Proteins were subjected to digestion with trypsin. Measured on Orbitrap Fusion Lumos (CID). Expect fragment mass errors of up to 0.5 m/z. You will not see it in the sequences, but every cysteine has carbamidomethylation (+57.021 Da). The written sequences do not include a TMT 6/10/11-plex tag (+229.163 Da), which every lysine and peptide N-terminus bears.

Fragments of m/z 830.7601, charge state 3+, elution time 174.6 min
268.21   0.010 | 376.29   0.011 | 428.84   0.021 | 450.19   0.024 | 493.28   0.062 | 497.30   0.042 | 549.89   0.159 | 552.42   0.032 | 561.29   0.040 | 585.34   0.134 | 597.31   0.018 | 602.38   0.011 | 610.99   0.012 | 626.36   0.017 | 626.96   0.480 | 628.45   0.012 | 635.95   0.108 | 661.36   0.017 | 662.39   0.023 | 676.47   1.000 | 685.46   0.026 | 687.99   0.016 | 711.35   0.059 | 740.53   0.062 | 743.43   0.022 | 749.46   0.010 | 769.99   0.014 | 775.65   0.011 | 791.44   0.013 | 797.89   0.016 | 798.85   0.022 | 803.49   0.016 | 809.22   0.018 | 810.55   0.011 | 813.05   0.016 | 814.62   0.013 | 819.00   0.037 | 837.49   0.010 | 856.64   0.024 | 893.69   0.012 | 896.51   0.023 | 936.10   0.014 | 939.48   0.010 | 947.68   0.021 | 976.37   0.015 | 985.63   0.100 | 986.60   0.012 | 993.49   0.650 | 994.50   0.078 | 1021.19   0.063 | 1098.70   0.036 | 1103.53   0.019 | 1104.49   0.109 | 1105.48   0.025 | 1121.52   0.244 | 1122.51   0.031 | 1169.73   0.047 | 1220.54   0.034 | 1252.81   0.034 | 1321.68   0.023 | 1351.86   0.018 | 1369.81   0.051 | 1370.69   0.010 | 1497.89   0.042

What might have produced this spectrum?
{"LNATNIELATVQPGQNFHM[Oxidation]F": "confident"}

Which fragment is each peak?
450.19: y3, 711.35: y5, 896.51: y7, 993.49: y8, 497.30: y8^2+, 1121.52: y9, 561.29: y9^2+, 1220.54: y10, 1321.68: y11, 743.43: b5, 856.64: b6, 428.84: b6^2+, 985.63: b7, 1098.70: b8, 549.89: b8^2+, 1169.73: b9, 585.34: b9^2+, 635.95: b10^2+, 1369.81: b11, 685.46: b11^2+, 1497.89: b12, 947.68: b16^2+, 1021.19: b17^2+, 1104.49: y9-NH3, 1252.81: b10-H2O, 626.96: b10-H2O^2+, 676.47: b11-H2O^2+, 740.53: b12-H2O^2+, 986.60: b7 isotope, 994.50: y8 isotope, 1105.48: y9-NH3 isotope, 1122.51: y9 isotope, 1370.69: b11 isotope

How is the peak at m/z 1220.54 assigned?
The ion y10 gives the peak at m/z 1220.54; it corresponds to the last 10 residues (VQPGQNFHMF), charge 1+.

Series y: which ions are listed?
y3, y5, y7, y8, y9, y10 and y11.

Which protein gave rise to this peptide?
Proteasome subunit alpha type-5 (PSMA5, P28066), residues 210 to 229.